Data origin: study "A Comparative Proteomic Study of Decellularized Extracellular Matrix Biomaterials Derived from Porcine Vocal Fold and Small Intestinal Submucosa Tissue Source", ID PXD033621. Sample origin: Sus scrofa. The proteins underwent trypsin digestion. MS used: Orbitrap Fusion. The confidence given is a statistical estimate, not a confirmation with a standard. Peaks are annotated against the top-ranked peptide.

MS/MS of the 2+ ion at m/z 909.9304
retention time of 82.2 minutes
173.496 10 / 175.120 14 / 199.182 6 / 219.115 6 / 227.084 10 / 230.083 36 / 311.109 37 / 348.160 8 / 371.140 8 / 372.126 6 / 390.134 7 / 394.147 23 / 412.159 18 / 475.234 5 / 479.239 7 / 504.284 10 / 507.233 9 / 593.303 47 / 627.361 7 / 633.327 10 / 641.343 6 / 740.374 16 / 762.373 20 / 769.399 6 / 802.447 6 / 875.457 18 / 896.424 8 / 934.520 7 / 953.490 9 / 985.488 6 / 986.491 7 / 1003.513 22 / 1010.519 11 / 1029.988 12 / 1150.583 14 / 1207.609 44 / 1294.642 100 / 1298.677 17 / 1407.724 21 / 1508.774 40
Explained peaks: 175.120 is y1, 504.284 is y4, 633.327 is y5, 762.373 is y6, 875.457 is y7, 1003.513 is y8, 1150.583 is y9, 1207.609 is y10, 1294.642 is y11, 1407.724 is y12, 1508.774 is y13, 311.109 is b2, 412.159 is b3, 986.491 is y8-NH3, 348.160 is b3-CH4SO, 394.147 is b3-H2O, 507.233 is b4-H2O
Sequences that fit:
1) YM[Oxidation]TISGFQIEETIDR (prob. 99%)
Mods: oxidation on M2
Calculated monoisotopic mass: 1817.8506 Da
Mass error: -2.4 ppm
Intensity explained: 62%
Bond coverage: 11 of 14
Observed mass: 1817.846 Da